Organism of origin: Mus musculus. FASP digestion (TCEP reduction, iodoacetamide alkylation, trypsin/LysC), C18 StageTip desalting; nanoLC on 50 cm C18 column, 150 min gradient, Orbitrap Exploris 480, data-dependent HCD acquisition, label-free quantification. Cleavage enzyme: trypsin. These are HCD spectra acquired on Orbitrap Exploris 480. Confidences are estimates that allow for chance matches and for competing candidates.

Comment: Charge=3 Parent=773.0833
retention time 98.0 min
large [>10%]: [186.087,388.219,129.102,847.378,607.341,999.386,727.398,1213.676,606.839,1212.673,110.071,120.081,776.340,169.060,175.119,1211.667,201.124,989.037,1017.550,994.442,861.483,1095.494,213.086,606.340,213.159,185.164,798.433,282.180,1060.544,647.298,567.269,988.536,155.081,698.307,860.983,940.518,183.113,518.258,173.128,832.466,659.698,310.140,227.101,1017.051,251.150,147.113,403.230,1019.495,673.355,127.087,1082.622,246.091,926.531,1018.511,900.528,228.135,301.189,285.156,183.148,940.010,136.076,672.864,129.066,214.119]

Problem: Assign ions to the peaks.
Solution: b2 at 186.087 | y4 at 388.219 | y1-H2O at 129.102 | y7 at 727.398 | y12 2nd isotope at 1213.676 | y12 isotope at 1212.673 | b2-NH3 at 169.060 | y12 at 1211.667 | y20^2 isotope at 989.037 | y21^2 isotope at 1017.550 | y17^2 isotope at 861.483 | y12^2 at 606.340 | y8 at 798.433 | internal APL at 282.180 | y20^2 at 988.536 | y17^2 at 860.983 | y19^2 isotope at 940.518 | y16^2 at 832.466 | y21^2 at 1017.051 | y1 at 147.113 | y11 at 1082.622 | y9 at 926.531 | b3 at 285.156 | y19^2 at 940.010

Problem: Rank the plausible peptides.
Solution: GQVGPGTGPLELEGVKAPLEPGSK
Probability correct: 0.99
Looks chimeric with: HLANMMGEDPETFAEEDIDR [z=3] - y1 at 175.119 | b2 at 251.150 | y3 at 403.230 | y4 at 518.258 | b5 at 567.269 | y5 at 647.298 | b6 at 698.307 | y6 at 776.340 | y7 at 847.378 | y8 at 994.442 | y9 at 1095.494